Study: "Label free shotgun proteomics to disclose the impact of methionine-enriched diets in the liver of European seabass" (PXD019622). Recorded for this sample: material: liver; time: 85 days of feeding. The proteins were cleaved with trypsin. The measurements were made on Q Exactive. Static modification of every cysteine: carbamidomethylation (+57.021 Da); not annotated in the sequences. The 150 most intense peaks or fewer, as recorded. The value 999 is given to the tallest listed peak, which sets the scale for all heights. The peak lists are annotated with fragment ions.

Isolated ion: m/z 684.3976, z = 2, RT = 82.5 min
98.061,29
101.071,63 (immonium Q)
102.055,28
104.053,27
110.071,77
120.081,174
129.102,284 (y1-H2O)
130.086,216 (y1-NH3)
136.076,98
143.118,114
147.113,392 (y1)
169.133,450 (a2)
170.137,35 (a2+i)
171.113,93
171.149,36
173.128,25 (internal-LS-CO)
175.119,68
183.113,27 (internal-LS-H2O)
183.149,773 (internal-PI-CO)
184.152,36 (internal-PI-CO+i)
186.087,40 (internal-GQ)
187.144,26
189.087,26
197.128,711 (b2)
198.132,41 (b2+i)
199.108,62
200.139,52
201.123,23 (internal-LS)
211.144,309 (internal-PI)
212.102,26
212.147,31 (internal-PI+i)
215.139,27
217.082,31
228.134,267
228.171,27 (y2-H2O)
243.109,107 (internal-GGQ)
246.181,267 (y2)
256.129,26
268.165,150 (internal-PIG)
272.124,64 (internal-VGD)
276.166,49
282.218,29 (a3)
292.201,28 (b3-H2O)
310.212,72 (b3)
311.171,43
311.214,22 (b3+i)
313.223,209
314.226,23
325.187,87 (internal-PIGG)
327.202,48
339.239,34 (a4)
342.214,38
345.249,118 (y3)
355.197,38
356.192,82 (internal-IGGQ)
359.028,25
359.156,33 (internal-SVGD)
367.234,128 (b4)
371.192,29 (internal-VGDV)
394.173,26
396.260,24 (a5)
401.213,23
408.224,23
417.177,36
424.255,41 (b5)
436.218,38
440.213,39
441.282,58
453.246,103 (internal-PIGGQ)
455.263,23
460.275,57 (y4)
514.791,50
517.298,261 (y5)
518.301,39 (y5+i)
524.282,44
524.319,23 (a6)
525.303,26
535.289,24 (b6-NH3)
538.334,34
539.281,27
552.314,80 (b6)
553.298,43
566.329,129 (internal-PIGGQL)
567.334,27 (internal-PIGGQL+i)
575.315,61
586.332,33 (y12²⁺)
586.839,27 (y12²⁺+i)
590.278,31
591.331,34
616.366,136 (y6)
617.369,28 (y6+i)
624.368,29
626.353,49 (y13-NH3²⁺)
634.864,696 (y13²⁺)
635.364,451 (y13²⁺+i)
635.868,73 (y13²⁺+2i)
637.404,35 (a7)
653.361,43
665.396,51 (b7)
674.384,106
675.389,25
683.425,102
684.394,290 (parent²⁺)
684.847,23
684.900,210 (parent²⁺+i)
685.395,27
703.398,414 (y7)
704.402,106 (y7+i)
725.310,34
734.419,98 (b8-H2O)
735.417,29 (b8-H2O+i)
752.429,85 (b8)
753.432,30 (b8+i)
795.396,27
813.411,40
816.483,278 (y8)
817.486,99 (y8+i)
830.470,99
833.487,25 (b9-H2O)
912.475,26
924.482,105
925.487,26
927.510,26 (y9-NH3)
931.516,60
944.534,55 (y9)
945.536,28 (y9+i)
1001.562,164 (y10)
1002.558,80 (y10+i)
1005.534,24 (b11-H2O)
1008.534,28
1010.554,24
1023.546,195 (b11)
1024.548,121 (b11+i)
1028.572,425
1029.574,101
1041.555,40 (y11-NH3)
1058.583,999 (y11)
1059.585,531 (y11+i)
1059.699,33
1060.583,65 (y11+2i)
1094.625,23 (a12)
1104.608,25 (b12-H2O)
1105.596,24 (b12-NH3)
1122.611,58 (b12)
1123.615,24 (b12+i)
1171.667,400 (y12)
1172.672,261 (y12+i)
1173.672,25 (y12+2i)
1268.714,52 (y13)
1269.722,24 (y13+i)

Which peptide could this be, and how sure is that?
VPIGGQLSVGDVVK
Match probability: 0.99
Also possible: -
Likely co-fragmented peptide: LGGIPTGVVAVETR, charge 2, m/z 684.89; its peaks: 171.113 b2; 175.119 y1; 228.134 b3; 276.166 y2; 575.315 y5; 674.384 y6; 830.470 y8; 931.516 y9; 1028.572 y10